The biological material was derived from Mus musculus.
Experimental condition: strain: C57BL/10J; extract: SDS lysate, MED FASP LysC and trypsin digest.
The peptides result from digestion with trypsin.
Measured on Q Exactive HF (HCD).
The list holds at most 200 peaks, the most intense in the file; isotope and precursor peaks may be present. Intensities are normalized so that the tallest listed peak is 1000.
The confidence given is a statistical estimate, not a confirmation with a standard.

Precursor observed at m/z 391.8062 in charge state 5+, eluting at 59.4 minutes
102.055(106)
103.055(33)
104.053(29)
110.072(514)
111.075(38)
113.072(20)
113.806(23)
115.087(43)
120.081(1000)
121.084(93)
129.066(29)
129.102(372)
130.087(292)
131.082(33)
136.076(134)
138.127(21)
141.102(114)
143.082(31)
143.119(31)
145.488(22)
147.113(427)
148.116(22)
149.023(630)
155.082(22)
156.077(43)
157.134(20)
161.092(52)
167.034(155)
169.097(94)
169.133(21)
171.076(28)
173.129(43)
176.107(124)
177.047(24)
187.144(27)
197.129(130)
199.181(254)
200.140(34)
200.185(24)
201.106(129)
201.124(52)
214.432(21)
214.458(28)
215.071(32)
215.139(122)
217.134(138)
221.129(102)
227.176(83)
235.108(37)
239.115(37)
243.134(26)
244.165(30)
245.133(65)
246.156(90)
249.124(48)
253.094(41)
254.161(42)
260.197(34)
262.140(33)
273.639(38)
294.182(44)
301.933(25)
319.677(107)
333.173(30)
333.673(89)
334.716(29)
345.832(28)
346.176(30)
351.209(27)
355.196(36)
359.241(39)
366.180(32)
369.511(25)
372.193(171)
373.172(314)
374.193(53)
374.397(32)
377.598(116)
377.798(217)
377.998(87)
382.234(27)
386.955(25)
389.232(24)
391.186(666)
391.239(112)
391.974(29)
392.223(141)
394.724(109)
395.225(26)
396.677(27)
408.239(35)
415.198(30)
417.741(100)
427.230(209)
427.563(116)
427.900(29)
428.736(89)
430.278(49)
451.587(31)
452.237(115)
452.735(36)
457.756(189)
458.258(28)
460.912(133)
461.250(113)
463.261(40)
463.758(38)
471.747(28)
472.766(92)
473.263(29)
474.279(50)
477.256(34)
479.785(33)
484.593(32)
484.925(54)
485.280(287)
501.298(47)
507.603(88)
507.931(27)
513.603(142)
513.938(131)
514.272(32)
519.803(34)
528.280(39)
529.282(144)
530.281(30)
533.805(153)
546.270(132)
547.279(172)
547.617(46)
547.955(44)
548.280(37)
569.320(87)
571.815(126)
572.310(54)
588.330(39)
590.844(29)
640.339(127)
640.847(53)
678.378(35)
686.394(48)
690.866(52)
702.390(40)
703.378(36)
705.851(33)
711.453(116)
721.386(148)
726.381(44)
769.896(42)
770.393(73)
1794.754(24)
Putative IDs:
1) APFTSATHLDHVRPMFK 99%
PTMs: none
Formula: C89H135N25O23S
Calculated mass: 1953.9883 Da
Error: +3.2 ppm
Share of listed intensity explained: 40%
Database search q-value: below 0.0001
Source protein: Brefeldin A-inhibited guanine nucleotide-exchange protein 2 (Arfgef2, A2A5R2)
Protein's organism: Mus musculus
Matched peaks:
imm(F)	120.08
imm(H)	110.07
y1	147.11
y1-H2O	129.10
y1-NH3	130.09
y16⁵⁺ iso1	377.80
y10³⁺	427.23
y7²⁺	457.76
y14³⁺	547.28
y13³⁺	513.60
y11³⁺	460.91
y13³⁺ iso1	513.94
y10²⁺	640.34
y9²⁺	571.82
y16⁵⁺	377.60
y10³⁺ iso1	427.56
a2	141.10
y11³⁺ iso1	461.25
b2	169.10
imm(F) iso1	121.08
y16⁵⁺ iso2	378.00
y13²⁺ iso1	770.39
y12³⁺ iso1	484.93
y11²⁺	690.87
y14³⁺ iso1	547.62
y12²⁺	726.38
y2	294.18
y14³⁺ iso2	547.96
y13²⁺	769.90
imm(H) iso1	111.08
y5	678.38
y12³⁺	484.59
y13³⁺ iso2	514.27
internal HLD	366.18
internal PFT	346.18
y10³⁺ iso2	427.90
imm(M)	104.05
y7²⁺ iso1	458.26
y6²⁺	389.23
y1 iso1	148.12